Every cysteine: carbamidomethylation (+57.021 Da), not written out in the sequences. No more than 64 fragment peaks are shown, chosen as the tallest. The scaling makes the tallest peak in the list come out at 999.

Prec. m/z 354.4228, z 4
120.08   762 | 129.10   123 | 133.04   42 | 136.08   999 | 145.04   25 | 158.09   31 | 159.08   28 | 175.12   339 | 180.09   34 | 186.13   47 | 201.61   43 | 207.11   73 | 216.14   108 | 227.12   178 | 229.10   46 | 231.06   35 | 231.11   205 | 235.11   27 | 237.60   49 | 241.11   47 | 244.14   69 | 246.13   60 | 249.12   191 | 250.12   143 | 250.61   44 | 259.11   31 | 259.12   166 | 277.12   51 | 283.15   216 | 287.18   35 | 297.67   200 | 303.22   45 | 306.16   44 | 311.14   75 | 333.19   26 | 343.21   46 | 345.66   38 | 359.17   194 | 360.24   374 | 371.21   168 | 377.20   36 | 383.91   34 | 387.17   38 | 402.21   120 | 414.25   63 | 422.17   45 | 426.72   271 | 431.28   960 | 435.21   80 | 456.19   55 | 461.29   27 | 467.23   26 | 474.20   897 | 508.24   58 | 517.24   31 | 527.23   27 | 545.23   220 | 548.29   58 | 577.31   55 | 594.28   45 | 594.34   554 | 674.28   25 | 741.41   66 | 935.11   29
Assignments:
imm(F) 120.08
imm(Y) 136.08
y1-NH3 158.09
y1 175.12
b3 2+ 180.09
int GK 186.13
int YA-CO 207.11
y4 2+ 216.14
b2-NH3 227.12
int DD 231.06
int YA 235.11
b4 2+ 237.60
b2 244.14
int EF-CO 249.12
int EF-H2O 259.11
int EF 277.12
int FY-CO 283.15
y5 2+ 297.67
y2 303.22
int FY 311.14
y3-NH3 343.21
b3 359.17
y3 360.24
y6 2+ 371.21
int RDD 387.17
y4-NH3 414.25
y7-H2O 2+ 426.72
y4 431.28
b4-H2O 456.19
b4 474.20
a5 517.24
b5-H2O 527.23
b5 545.23
y5-NH3 577.31
y5 594.34
b6 674.28
y6 741.41
Peptide call: SRDDAEFYAGKR
Certainty: 99%
Modifications: none | Molecular formula: C60H91N19O21 | Monoisotopic mass: 1413.6637 Da | Precursor mass error: -1.1 ppm | Explained intensity: 82% | Bond coverage: 10 of 11 | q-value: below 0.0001 | Species: Trichoplusia ni | Order not fixed by the main ion series: S1-R2

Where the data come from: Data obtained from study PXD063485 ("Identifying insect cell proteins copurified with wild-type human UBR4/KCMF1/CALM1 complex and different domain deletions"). Derived from Trichoplusia ni. The sample: strain: High Five cells; material: purified recombinant human UBR4/KCMF1/CALM1 complex with copurified insect proteins; extract: HisTrap affinity and size-exclusion purification. Digestion: trypsin. Instrument: Orbitrap Exploris 480, HCD.